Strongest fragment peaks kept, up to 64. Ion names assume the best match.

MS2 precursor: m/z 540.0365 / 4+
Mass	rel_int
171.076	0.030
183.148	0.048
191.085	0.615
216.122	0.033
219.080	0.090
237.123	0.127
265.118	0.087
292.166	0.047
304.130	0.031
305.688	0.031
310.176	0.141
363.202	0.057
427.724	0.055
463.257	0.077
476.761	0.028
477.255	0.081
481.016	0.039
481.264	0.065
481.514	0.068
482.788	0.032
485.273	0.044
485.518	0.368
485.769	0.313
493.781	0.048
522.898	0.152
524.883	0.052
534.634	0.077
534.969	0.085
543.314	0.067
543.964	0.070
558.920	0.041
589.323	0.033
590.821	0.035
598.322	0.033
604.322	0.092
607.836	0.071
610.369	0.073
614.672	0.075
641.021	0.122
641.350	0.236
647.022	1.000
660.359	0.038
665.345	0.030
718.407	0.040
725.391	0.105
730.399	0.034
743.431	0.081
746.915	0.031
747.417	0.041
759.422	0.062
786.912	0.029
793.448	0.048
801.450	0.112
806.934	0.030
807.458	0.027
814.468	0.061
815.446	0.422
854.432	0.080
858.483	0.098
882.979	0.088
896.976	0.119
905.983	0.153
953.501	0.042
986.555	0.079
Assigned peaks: {"y2": 310.176, "y5": 660.359, "y6": 759.422, "y8": 986.555, "y8(2+)": 493.781, "y9(2+)": 543.314, "y10(2+)": 607.836, "y11(2+)": 665.345, "y13(2+)": 786.912, "y15(3+)": 614.672, "y16(3+)": 647.022, "y16(4+)": 485.518, "b2": 219.080, "y2-H2O": 292.166, "a2": 191.085, "int PIRKD": 610.369, "int PIRKDD": 725.391, "y16(4+) isotope": 485.769}
Peptide matches:
- SMPIRKDDEVQVVRGHYK, high, 99%
PTMs: none | Calculated mass: 2156.1161 Da | Intensity explained: 48% | Cleavages seen: 10 of 17 | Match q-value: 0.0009 | Observed mass: 2156.117 Da | Stretches of unproven order: S1-M2, I4-R5, K6-D7, Q11-V12, R14-H16, Y17-K18

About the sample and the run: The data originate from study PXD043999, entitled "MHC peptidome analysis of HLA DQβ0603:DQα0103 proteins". Material from Homo sapiens was analysed. HLA-DQ peptides eluted from purified protein, C18 cartridge cleanup (0.1% TFA wash, 50% acetonitrile elution), nanoLC C18 60 min gradient, Q Exactive data-dependent CID MS/MS, label free. Digestion protocol: none (no protease). Instrument = Q Exactive; fragmentation = HCD.